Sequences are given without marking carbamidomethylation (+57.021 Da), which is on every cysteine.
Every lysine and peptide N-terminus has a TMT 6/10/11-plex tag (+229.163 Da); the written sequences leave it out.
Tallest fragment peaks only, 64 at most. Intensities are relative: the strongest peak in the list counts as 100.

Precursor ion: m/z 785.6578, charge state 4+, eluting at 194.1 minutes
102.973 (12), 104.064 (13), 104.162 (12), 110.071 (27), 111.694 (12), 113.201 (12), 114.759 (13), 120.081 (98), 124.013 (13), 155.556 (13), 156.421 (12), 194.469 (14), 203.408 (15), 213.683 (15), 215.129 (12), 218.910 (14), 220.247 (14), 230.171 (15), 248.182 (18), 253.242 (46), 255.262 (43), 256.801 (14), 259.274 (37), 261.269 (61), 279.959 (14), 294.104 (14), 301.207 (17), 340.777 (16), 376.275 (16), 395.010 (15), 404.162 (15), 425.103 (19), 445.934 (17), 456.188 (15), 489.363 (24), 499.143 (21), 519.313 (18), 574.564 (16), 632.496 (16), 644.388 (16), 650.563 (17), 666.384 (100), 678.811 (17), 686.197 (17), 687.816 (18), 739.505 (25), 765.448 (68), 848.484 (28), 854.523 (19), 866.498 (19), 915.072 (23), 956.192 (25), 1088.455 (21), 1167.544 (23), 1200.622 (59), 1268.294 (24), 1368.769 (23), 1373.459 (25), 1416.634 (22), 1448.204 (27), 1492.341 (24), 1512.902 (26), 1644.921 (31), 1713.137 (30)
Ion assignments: 376.275 = y1+ +K, 489.363 = y2+ +I, 739.505 = y4+ +HI, 854.523 = y5+ +D, 1200.622 = y8+ +CGE, 301.207 = b1+ +A, 519.313 = b3+ +FA, 666.384 = b4+ +F, 765.448 = b5+ +V, 866.498 = b6+ +T, 848.484 = b6-H2O+, 110.071 = imm H, 120.081 = imm F, 230.171 = cleaved tag
Proposed peptide: AFAFVTFADPEVSQSLCGEDHIIK
Probability: 90%
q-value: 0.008 | Protein match: TAR DNA-binding protein 43 (MGAL_10B069397, A0A8B6E5C5) | Protein positions: 238-261 | Species: Mytilus galloprovincialis | Order not fixed by the main ion series: F2-A3, F7-L16, C17-E19, H21-I22

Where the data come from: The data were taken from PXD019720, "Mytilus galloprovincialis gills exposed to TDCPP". The biological material was derived from Mytilus galloprovincialis. Sample conditions: run type: fraction series; material: gills; mixed conditions: control, solvent control (acetone) and TDCPP 10 µg/L at 7 and 28 days; extract: high pH reversed-phase peptide fraction; fraction: fraction 6. Protease used: trypsin. Instrument = LTQ Orbitrap Elite.